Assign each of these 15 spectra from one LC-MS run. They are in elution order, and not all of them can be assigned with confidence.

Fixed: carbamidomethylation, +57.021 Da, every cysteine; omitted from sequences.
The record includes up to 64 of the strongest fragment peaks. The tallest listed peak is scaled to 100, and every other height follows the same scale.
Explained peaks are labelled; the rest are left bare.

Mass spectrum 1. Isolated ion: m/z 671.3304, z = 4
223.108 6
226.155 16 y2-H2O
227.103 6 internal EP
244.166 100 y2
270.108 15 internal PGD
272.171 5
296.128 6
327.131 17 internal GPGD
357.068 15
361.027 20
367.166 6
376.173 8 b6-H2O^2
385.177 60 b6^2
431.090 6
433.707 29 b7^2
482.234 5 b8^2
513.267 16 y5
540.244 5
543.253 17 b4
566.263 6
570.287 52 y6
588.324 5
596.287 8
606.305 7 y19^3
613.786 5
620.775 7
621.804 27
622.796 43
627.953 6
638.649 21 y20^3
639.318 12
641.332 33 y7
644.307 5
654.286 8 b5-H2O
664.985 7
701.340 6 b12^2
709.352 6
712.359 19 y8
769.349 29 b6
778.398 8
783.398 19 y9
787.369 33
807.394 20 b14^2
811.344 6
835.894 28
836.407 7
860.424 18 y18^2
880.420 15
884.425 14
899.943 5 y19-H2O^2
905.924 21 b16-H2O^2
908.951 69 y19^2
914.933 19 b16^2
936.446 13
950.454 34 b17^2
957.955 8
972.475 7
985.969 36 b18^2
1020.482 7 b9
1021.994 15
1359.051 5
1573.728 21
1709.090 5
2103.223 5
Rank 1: Q[+0.9840]RQEEPPPGPQRPDQSAAAAGPGDPK, toss-up / QRQ[+0.9840]EEPPPGPQRPDQSAAAAGPGDPK, toss-up
These differ only in where the modification sits.

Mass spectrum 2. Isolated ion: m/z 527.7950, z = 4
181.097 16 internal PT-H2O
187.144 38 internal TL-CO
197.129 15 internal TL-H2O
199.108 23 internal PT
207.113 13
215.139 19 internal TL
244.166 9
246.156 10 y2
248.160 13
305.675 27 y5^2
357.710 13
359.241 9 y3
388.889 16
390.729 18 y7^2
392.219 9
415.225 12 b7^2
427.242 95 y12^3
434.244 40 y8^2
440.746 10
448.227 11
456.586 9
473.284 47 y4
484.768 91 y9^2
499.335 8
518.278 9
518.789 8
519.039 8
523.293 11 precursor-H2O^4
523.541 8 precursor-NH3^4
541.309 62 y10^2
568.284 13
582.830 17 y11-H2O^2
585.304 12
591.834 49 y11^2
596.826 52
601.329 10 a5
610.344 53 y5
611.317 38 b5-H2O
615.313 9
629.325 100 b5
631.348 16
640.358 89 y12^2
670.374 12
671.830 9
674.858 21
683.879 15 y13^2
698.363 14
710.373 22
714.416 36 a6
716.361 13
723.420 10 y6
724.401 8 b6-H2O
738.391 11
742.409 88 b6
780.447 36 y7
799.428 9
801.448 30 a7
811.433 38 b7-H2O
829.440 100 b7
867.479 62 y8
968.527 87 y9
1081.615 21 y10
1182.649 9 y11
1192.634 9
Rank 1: LREQ[+0.9840]TLSPTITSGLHNIAR, near certain
Mods: deamidation on Q4; Formula: C90H154N28O30; Bonds covered: 13 of 18

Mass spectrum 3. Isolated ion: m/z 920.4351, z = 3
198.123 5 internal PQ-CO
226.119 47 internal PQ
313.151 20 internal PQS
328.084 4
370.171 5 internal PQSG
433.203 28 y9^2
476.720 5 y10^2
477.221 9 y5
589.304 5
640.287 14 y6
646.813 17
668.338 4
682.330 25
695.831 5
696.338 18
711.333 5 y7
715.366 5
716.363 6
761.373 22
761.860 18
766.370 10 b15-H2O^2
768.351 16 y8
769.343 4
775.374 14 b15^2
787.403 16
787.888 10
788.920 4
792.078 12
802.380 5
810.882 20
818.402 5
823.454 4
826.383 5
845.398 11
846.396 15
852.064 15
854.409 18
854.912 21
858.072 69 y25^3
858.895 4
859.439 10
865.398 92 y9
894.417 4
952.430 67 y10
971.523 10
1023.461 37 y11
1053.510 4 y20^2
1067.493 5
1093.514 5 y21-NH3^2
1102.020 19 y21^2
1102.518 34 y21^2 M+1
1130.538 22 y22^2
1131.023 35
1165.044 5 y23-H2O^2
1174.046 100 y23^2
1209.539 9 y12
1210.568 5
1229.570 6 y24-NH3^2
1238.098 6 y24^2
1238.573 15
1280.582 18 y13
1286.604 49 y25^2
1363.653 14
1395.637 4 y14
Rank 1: SVPQSGPTVRPQEDAWASPGAYGMGGR via the M+1 peak, likely / SVPQ[+0.9840]SGPTVRPQEDAWASPGAYGMGGR, long shot

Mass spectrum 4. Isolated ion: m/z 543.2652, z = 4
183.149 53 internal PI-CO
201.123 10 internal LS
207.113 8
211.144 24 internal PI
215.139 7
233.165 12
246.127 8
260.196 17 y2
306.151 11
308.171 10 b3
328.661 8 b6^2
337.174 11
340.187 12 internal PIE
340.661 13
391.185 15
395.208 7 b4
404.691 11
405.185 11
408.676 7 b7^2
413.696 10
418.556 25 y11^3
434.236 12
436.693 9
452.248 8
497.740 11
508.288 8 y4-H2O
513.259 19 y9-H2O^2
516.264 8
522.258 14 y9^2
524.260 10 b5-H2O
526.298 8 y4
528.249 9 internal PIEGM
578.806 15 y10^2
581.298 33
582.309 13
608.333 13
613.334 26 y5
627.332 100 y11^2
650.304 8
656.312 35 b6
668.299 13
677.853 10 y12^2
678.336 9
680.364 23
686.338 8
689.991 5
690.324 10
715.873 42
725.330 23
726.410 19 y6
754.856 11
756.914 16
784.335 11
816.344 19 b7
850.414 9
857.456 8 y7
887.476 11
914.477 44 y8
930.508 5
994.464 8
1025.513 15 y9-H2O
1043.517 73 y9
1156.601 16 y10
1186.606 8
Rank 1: VAHSFNCTPIEGMLSHQ[+0.9840]LK, near certain
Mods: deamidation on Q17; Formula: C94H148N26O29S2; Bonds covered: 13 of 18

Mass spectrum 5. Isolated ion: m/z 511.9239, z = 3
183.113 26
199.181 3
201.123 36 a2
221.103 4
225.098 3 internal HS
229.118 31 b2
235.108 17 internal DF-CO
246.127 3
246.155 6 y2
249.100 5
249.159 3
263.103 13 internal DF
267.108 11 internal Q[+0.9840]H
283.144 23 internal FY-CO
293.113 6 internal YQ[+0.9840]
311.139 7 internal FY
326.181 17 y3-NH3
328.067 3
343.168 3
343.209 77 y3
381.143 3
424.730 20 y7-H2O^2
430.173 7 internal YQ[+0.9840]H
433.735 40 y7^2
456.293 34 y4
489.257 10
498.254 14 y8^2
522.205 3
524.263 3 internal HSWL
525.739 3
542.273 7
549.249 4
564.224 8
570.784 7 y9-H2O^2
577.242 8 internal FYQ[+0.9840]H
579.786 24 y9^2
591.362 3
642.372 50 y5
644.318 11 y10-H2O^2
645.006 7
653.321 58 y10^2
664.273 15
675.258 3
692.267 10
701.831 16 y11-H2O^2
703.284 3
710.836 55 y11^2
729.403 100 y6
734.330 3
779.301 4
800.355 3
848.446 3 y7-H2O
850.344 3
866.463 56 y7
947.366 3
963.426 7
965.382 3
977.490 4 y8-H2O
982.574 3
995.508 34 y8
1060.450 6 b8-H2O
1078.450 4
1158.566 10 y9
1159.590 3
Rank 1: LDFYQ[+0.9840]HSWLPAR, near certain
Mods: deamidation on Q5; Formula: C73H100N18O19; Bonds covered: 10 of 11

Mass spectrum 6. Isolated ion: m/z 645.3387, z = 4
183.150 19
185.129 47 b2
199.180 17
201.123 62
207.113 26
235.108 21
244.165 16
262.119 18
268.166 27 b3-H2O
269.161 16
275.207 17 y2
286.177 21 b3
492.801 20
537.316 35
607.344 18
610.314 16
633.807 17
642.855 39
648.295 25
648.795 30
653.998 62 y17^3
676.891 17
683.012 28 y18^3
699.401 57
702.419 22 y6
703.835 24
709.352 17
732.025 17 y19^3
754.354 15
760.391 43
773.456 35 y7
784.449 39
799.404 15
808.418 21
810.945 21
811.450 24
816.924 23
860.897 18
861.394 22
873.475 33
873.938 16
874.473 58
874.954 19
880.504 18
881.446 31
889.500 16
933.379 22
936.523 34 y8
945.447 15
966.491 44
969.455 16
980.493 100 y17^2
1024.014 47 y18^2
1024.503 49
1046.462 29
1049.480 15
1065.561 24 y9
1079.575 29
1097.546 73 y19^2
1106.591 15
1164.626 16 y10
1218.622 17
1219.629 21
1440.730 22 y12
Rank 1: AITVFSPDGHLFQ[+0.9840]VEYAQEAVKK, near certain
Mods: deamidation on Q13; Formula: C119H180N28O36; Bonds covered: 12 of 22

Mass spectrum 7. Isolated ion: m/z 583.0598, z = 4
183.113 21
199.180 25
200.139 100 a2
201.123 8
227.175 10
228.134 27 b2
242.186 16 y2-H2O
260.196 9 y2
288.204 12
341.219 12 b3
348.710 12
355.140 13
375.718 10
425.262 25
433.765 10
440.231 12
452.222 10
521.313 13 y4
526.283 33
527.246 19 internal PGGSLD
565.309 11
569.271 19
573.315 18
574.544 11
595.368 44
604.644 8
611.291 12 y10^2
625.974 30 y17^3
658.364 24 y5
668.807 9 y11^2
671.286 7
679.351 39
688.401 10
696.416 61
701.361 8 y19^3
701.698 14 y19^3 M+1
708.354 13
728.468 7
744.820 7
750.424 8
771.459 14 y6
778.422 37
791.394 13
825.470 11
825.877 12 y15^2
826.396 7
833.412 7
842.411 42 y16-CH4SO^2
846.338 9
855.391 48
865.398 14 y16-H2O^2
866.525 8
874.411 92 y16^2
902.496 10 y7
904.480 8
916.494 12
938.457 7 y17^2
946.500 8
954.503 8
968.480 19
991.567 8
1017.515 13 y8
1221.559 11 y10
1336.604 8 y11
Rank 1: NLILKPGGSLDGM[+15.9949]DMLHNFLK, near certain
Mods: oxidation on M13; Formula: C103H169N27O30S2; Bonds covered: 13 of 20

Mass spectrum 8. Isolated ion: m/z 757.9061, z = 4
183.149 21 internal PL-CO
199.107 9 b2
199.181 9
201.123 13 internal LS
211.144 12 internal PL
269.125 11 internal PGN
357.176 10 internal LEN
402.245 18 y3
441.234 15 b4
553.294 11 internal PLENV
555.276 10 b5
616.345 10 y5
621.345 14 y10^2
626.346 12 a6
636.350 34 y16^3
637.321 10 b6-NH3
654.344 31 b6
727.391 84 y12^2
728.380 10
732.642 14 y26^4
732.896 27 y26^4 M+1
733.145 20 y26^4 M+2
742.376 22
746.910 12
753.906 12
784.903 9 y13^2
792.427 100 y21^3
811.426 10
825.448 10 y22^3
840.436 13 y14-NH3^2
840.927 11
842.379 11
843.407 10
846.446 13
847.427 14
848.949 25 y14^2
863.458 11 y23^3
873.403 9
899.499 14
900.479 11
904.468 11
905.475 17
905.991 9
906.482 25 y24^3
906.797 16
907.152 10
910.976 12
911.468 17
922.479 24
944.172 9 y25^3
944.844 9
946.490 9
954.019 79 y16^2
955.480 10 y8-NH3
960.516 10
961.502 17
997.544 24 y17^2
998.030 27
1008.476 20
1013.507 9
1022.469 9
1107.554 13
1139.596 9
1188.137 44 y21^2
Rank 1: TPLENVPGNLSPIKDPDRLLQDVDINR, near certain
Mods: none; Formula: C131H218N38O44; Bonds covered: 14 of 26

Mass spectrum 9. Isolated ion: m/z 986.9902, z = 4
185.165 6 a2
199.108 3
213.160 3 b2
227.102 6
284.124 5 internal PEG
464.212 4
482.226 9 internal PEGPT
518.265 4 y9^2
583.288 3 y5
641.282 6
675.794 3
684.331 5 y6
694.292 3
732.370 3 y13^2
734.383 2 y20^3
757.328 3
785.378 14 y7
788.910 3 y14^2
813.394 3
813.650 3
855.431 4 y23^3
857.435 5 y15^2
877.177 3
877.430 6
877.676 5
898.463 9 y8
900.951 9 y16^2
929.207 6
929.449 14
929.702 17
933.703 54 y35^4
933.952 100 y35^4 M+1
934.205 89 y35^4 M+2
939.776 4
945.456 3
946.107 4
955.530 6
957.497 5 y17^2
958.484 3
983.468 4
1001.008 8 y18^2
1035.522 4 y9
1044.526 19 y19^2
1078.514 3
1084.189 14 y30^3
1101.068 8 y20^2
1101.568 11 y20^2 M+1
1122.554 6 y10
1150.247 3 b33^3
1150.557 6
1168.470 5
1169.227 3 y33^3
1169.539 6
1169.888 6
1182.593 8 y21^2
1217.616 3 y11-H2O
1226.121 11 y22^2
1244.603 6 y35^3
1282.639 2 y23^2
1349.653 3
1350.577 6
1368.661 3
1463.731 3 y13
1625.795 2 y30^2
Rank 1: LVPEGPTPDSSEGNLSYLSSLSHLNNLSHLTTSSSFR via the M+1 peak, likely / LVPEGPTPDSSEGN[+0.9840]LSYLSSLSHLNNLSHLTTSSSFR, long shot
A deamidated peptide is hard to tell from a heavier isotope of the unmodified one.

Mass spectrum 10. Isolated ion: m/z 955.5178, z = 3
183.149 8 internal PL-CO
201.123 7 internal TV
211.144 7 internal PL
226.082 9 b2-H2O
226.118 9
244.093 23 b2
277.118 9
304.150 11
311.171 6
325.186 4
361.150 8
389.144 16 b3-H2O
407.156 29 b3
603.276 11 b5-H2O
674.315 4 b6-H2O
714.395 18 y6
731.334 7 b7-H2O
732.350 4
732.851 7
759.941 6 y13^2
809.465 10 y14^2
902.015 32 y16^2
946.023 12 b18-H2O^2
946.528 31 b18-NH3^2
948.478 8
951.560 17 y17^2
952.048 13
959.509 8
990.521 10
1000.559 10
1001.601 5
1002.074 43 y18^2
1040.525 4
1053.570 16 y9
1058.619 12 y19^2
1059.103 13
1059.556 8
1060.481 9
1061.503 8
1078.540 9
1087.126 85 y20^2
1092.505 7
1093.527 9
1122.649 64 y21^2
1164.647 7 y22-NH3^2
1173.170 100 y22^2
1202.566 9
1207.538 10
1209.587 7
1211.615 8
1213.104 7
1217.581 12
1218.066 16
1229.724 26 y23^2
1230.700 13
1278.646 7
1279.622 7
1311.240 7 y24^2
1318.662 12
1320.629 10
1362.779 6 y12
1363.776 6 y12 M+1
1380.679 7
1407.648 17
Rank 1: ENYLTAGLTVGQVRPLVPLQ[+0.9840]PVTQNR, very likely
Mods: deamidation on Q20; Formula: C127H210N36O39; Bonds covered: 14 of 25

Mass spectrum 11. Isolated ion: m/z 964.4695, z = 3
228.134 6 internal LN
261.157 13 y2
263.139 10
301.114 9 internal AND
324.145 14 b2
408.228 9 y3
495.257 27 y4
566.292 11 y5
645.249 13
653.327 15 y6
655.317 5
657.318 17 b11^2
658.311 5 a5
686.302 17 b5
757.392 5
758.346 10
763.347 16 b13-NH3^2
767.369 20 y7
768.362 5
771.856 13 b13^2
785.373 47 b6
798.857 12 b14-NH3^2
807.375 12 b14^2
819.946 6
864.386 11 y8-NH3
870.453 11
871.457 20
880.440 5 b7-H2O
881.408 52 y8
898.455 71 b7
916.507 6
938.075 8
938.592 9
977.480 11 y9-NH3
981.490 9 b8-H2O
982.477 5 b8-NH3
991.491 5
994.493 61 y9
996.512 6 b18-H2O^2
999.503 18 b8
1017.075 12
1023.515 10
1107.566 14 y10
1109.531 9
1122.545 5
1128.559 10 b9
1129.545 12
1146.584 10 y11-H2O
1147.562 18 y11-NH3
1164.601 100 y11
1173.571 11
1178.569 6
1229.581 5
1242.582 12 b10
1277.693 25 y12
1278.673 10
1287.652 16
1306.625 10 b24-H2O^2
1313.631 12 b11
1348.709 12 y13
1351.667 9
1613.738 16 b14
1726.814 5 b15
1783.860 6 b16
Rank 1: HWTNFVITENANDAIGILNNSASFNK via the M+1 peak, very likely
Mods: none; Formula: C128H192N36O41; Bonds covered: 20 of 25

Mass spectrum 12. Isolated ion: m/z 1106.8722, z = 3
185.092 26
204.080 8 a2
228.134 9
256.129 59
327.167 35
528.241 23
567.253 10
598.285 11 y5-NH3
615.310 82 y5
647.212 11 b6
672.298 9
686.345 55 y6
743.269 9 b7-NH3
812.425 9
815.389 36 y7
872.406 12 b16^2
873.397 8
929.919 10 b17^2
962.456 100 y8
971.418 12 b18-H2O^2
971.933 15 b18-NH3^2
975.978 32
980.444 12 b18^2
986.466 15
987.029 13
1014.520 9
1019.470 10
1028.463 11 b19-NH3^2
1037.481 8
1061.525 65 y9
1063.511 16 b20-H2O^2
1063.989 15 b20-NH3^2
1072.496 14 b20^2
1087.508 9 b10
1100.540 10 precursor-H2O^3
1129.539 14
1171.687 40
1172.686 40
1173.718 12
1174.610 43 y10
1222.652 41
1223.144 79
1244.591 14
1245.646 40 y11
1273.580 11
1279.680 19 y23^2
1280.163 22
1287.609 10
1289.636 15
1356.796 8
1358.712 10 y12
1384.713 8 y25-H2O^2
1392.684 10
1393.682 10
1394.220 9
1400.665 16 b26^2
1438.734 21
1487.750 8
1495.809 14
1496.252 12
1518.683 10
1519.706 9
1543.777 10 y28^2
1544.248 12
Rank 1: CAGNEDIITLRAEDNADTLALVFEAPNQEK via the M+1 peak, likely / CAGNEDIITLRAEDN[+0.9840]ADTLALVFEAPNQEK, long shot
A deamidated peptide is hard to tell from a heavier isotope of the unmodified one.

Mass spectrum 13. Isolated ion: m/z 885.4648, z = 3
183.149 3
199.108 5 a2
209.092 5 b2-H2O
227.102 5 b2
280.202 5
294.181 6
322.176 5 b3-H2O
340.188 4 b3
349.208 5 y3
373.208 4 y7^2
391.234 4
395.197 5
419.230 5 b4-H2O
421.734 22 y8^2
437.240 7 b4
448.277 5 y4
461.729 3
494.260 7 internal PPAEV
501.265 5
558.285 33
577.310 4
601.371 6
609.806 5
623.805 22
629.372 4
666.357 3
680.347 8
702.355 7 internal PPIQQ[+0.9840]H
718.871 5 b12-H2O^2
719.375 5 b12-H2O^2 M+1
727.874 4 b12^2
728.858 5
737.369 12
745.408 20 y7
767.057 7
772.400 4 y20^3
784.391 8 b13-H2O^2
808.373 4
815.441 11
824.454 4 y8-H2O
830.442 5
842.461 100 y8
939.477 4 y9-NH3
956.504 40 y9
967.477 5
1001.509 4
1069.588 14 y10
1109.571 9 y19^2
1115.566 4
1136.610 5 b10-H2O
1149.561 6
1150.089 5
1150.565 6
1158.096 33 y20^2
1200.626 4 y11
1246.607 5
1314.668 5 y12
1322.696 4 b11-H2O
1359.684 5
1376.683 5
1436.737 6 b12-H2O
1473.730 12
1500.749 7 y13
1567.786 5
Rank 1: EPLPPIQQ[+0.9840]HIWNMLNPPAEVTTK, toss-up / EPLPPIQ[+0.9840]QHIWNMLNPPAEVTTK, toss-up
These differ only in where the modification sits.

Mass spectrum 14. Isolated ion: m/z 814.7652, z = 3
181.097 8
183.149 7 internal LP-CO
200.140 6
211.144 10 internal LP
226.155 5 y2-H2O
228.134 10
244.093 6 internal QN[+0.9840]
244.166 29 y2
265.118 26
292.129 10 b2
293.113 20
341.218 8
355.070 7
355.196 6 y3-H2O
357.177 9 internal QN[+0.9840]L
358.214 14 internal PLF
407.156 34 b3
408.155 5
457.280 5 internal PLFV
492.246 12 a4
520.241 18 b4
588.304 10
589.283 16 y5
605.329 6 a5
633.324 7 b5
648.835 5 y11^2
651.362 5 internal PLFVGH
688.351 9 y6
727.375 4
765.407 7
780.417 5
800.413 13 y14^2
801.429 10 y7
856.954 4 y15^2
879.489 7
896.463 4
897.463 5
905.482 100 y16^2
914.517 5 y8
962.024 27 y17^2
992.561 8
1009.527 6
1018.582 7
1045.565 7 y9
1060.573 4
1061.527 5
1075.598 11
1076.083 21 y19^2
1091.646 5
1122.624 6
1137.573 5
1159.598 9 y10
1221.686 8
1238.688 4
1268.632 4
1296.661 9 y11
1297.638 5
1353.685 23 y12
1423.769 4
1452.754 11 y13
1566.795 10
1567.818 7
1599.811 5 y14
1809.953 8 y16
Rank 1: YQN[+0.9840]LLPLFVGHNMLLVSEEPK, likely / YQ[+0.9840]NLLPLFVGHNMLLVSEEPK, long shot
These differ only in where the modification sits.

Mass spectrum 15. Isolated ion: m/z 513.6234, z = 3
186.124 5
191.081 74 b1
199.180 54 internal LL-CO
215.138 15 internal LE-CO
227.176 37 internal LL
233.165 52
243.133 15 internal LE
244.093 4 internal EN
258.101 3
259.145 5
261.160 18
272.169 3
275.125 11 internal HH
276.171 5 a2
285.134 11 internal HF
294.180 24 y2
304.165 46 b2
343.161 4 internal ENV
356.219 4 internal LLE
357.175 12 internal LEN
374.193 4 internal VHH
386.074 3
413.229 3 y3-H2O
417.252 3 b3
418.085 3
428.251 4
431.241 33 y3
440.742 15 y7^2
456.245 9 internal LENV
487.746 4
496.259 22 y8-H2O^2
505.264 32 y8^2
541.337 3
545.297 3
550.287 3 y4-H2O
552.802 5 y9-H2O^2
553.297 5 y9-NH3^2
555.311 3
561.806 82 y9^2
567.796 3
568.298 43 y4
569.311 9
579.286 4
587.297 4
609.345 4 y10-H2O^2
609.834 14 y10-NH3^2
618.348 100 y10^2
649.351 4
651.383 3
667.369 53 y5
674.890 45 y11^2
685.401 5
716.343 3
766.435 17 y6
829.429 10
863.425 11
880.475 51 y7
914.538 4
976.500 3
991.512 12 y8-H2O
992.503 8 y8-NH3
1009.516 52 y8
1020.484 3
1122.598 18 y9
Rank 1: [+43.0058]-FLLLENVVHHFK, near certain
Mods: carbamylation on the N-terminus; Formula: C74H111N19O17; Bonds covered: 10 of 11

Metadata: The sample derives from Homo sapiens. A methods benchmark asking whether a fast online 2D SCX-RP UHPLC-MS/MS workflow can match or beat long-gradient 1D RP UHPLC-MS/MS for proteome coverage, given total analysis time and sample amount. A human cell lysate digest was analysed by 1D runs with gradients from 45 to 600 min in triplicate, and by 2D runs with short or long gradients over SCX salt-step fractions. Conditions of this sample: run type: fraction series; material: cell lysate tryptic digest; method: 2D SCX-RP UHPLC-MS/MS, long gradients; fraction: SCX 100 mM salt step. Digestion enzyme: trypsin. Fragmented by HCD.